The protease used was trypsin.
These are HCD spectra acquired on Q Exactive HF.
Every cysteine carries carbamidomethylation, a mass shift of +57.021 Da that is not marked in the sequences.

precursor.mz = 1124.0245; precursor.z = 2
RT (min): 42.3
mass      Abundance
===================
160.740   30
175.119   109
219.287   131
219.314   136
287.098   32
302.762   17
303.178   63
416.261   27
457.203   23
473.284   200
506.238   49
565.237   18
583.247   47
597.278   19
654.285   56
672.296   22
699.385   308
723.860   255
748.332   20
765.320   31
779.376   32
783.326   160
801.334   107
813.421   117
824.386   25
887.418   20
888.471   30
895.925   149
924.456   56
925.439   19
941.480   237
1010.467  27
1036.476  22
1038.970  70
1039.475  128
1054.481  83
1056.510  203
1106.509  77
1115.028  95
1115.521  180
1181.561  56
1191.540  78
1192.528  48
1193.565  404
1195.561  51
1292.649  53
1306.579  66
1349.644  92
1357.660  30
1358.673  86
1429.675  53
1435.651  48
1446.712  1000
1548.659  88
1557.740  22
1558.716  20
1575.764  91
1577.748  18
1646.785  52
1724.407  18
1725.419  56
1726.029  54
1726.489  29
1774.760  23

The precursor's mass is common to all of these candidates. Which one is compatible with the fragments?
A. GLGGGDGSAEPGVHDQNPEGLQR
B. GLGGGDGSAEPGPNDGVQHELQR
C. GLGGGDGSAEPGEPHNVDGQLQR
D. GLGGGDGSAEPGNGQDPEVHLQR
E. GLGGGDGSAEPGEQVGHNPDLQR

A fits best. Compare the matched b and y ions: 26 for A, 16 for B, 15 for C, 15 for D and 15 for E.

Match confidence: confident
Peak assignments:
175.119: y(1)
287.098: int(GGGD)
303.178: y(2)
416.261: y(3)
457.203: b(6)
473.284: y(4)
506.238: int(PGVHD)
583.247: b(8)-H2O
654.285: b(9)-H2O
672.296: b(9)
699.385: y(6)
723.860: y(13)++
779.376: y(14)-H2O++
783.326: b(10)-H2O
801.334: b(10)
813.421: y(7)
887.418: y(17)-NH3++
895.925: y(17)++
924.456: y(8)-NH3
941.480: y(8)
1010.467: y(20)++
1036.476: b(13)-H2O
1038.970: y(21)++
1039.475: y(9)-NH3
1054.481: b(13)
1056.510: y(9)
1115.028: precursor-H2O++
1115.521: precursor-NH3++
1191.540: b(14)
1193.565: y(10)
1292.649: y(11)
1306.579: b(15)
1349.644: y(12)
1429.675: y(13)-NH3
1446.712: y(13)
1548.659: b(17)
1557.740: y(14)-H2O
1558.716: y(14)-NH3
1575.764: y(14)
1646.785: y(15)
1774.760: b(19)